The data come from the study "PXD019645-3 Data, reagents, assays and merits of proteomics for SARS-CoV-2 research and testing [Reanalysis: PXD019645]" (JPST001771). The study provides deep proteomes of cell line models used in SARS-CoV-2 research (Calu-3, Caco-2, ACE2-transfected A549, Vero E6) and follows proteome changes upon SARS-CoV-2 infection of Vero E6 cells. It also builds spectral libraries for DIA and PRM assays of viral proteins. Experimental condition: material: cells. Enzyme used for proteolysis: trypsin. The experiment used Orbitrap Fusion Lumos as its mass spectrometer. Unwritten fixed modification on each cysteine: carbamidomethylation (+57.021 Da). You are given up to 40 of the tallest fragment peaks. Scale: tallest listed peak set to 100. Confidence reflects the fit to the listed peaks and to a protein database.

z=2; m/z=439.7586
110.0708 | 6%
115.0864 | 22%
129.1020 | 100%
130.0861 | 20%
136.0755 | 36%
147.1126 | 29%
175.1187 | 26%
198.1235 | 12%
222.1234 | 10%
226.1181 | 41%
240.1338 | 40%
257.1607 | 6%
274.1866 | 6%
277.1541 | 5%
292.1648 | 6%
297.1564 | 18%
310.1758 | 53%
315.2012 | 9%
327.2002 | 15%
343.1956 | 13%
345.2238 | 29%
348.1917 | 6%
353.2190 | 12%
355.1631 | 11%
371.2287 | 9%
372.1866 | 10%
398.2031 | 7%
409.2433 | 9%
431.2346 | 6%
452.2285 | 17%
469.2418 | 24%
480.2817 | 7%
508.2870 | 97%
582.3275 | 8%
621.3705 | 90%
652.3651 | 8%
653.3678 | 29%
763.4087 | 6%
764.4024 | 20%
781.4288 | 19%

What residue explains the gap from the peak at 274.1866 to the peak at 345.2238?
Gap: 71.0372 | Match: alanine (A) | Residue mass: 71.0371

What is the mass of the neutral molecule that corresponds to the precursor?
The neutral mass is 877.503 Da, from (m/z − 1.00728) × 2.

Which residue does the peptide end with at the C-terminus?
R (arginine).

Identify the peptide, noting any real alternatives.
EKIYAVR, 98%

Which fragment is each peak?
136.08 immonium Y, 175.12 y1, 240.13 b2-H2O, 257.16 y2-NH3, 274.19 y2, 345.22 y3, 348.19 int. IYA, 353.22 b3-H2O, 371.23 b3, 508.29 y4, 621.37 y5

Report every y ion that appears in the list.
y1, y2, y3, y4 and y5.